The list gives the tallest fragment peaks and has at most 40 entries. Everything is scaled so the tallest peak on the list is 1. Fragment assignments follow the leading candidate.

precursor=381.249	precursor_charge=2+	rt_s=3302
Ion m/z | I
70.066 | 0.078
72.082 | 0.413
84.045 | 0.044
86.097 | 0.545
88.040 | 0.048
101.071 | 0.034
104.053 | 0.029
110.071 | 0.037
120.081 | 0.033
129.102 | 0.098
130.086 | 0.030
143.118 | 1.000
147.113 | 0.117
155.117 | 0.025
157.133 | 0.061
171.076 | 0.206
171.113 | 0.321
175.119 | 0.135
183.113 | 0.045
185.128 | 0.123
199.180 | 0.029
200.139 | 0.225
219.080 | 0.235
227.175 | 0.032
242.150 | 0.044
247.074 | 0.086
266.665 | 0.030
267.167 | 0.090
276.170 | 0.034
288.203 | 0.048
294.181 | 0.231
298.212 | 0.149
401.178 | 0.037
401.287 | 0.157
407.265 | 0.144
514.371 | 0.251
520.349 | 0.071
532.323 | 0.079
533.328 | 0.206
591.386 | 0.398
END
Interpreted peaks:
147.113  y1
294.181  y2
407.265  y3
520.349  y4
591.386  y5
171.113  b2
242.150  b3
129.102  y1-H2O
130.086  y1-NH3
276.170  y2-H2O
143.118  a2
157.133  internal-AI-CO
185.128  internal-AI
199.180  internal-IL-CO
227.175  internal-IL
298.212  internal-AIL
72.082  Imm-V
86.097  Imm-L/I
120.081  Imm-F
Rank 1: AVAILFK
Posterior probability: 99%
Modifications: none | Calculated monoisotopic mass: 760.4847 Da | Cleavages seen: 5 of 6 | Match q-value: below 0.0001 | Source protein: Replication protein, putative (Pden_2912, A1B652) | Protein positions: 213-219 | Organism: Paracoccus denitrificans

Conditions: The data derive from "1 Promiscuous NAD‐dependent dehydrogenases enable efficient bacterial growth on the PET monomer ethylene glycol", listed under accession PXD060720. Sample source (organism): Paracoccus denitrificans SD1. Experimental condition: material: cells. Protease: trypsin. Acquisition: HCD on Orbitrap Exploris 480.